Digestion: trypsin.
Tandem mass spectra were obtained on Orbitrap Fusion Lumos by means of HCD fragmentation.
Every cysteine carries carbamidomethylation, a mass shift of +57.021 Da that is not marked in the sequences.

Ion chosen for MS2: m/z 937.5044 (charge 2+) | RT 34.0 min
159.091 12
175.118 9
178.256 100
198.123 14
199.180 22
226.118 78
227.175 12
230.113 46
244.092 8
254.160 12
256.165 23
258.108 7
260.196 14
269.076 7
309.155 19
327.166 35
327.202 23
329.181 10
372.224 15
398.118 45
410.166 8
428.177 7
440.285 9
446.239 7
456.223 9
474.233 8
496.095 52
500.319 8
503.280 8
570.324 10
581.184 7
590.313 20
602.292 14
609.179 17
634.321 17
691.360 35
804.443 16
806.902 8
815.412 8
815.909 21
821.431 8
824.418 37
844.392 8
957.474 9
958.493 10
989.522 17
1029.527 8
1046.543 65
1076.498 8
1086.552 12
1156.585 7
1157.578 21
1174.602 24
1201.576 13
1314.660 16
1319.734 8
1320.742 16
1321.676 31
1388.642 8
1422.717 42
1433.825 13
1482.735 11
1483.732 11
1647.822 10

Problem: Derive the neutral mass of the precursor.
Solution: Using (m/z − 1.00728) × 2, the mass is 1872.994 Da.

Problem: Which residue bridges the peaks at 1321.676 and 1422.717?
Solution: The observed gap, 101.041, agrees with the residue mass of threonine (T), 101.048.

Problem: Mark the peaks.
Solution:
mz,ion
260.196,y(2) +IK
503.280,y(4) +NE
590.313,y(5) +S
691.360,y(6) +T
804.443,y(7) +I
989.522,y(9) +GQ
1046.543,y(10) +G
1174.602,y(11) +Q
1321.676,y(12) +F
1422.717,y(13) +T
1647.822,y(15) +PQ
824.418,y(15)(2+)
227.175,b(2) +LL
1029.527,y(10)-NH3
1156.585,y(11)-H2O
1157.578,y(11)-NH3
815.412,y(15)-H2O(2+)
815.909,y(15)-NH3(2+)
199.180,a(2)
309.155,int. PQT-H2O
327.166,int. PQT
474.233,int. PQTF
602.292,int. PQTFQ

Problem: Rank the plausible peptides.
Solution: LLPQTFQGGQITSNEIK [0.99]

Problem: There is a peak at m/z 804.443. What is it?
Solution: m/z 804.443 is y(7): the last 7 residues (ITSNEIK), charge 1+.

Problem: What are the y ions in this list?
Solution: y2, y4, y5, y6, y7, y9, y10, y11, y12, y13 and y15.

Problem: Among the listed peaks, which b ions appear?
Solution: b2.

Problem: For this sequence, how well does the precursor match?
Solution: The calculated m/z comes out at 937.5045, for an error of -0.1 ppm.